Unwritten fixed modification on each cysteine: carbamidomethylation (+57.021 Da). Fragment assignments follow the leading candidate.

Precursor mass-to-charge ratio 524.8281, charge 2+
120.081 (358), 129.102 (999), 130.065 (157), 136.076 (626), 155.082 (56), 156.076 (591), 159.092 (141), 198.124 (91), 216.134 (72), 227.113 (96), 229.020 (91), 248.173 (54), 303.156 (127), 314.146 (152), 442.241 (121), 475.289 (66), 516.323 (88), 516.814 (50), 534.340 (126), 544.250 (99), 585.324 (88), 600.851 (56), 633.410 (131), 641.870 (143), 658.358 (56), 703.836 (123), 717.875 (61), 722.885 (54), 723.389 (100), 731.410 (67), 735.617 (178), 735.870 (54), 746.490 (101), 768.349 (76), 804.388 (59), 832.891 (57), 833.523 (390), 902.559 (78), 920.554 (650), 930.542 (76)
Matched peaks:
534.340	y4
633.410	y5 +V
746.490	y6 +L
833.523	y7 +S
920.554	y8 +S
216.134	b2 +KS
198.124	b2-H2O
120.081	imm(F)
Call: KSSLVLRFV
ID confidence: firm, 99%
Calculated monoisotopic mass: 1047.6441 Da
Mass error: -2.3 ppm
Explained intensity: 28%
Bonds covered: 5 of 8
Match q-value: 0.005
Precursor neutral mass: 1047.642 Da
Order not shown by the fragments: L6-V9

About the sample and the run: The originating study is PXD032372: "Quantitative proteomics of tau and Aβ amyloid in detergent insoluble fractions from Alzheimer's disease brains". Sample: Homo sapiens. Experimental condition: material: frontal cortex; clinical group: Alzheimer's disease. Peptides were produced with Lys-N as the protease. Fragmentation was carried out by HCD, with Orbitrap Eclipse as the instrument.